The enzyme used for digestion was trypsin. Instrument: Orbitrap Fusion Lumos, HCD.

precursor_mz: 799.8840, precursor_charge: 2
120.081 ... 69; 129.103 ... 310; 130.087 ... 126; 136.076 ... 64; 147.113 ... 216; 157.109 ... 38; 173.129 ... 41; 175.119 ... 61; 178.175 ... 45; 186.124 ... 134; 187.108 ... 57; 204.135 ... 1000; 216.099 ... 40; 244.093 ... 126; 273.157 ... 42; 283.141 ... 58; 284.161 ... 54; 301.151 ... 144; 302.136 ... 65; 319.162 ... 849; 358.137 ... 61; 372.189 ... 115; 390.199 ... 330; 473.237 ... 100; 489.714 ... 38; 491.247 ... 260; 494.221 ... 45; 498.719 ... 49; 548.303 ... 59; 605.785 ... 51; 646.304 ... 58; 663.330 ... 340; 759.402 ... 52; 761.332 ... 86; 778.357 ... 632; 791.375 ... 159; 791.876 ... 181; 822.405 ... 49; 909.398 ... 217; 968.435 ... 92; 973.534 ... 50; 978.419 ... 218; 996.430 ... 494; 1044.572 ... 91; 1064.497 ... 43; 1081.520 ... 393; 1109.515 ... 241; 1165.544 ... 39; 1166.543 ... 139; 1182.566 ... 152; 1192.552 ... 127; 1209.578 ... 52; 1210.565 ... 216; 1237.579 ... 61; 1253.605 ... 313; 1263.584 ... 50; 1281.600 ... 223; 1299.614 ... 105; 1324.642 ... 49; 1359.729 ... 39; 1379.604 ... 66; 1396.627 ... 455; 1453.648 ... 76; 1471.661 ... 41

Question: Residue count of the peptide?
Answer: 14 residues long.

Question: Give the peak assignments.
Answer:
147.113: y(1) +K
204.135: y(2) +G
548.303: b(4)
663.330: b(5) +D
778.357: b(6) +D
909.398: b(7) +M
996.430: b(8) +S
498.719: b(8)²⁺
1109.515: b(9) +I
1210.565: b(10) +T
605.785: b(10)²⁺
1281.600: b(11) +A
129.103: y(1)-H2O
130.087: y(1)-NH3
186.124: y(2)-H2O
187.108: y(2)-NH3
301.151: y(3)-NH3
372.189: y(4)-NH3
473.237: y(5)-NH3
646.304: b(5)-NH3
761.332: b(6)-NH3
978.419: b(8)-H2O
489.714: b(8)-H2O²⁺
1192.552: b(10)-H2O
1263.584: b(11)-H2O
968.435: a(8)
1081.520: a(9)
1182.566: a(10)
1253.605: a(11)
791.375: p-NH3²⁺
120.081: immonium F
791.876: p-NH3²⁺ 13C

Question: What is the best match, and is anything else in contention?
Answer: RFMLDDMSITANGK
Reliability: 0.90
Lower-ranked matches: none

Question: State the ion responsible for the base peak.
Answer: mz=204.135; ion=y(2); description=the last 2 residues (GK), charge 1+

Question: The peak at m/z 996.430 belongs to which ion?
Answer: mz=996.430; ion=b(8); description=the first 8 residues (RFMLDDMS), charge 1+

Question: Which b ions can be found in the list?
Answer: b4, b5, b6, b7, b8, b9, b10 and b11.